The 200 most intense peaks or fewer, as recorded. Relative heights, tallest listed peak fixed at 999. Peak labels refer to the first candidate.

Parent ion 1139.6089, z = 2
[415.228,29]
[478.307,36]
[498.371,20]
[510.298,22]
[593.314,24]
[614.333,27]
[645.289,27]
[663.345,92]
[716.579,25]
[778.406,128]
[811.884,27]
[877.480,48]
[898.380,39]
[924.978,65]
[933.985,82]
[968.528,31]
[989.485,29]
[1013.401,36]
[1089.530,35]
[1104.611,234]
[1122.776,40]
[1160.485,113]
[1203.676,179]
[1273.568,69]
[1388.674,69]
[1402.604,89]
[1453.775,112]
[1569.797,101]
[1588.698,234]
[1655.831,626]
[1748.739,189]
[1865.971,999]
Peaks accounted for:
478.307: y4
510.298: b5
778.406: y7
877.480: y8
924.978: y17-NH3(2+)
1104.611: y10
1203.676: y11
1453.775: y13
1655.831: y15
1865.971: y17
Possible sequences:
#1 GIIEPISDSYVNLVNADFIAK	high, 90%
Elemental formula: C104H164N24O33
Calculated monoisotopic mass: 2277.1893 Da
Explained intensity: 63%
Bonds covered: 9 of 20
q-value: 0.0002
Source protein: D-3-phosphoglycerate dehydrogenase 2, chloroplastic (PGDH2, O04130)
Position in protein: 458-478
Species: Arabidopsis thaliana
Precursor neutral mass: 2277.203 Da
Stretches of unproven order: G1-E4, S7-D8, S9-Y10, N12-L13, N15-D17, F18-K21
Likely interfering peptide: VVSFVC(+57.02)WELFDEQSDEYK/2 at m/z 1140.52, with y7 898.380, y9 1160.485, y10 1273.568, y11 1402.604

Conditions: Derived from Arabidopsis thaliana. Conditions of this sample: strain: Col-0; time: 2.5 weeks growth; medium: soil, 16 hour photoperiod. Digest: trypsin. Tandem mass spectra were obtained on Q Exactive.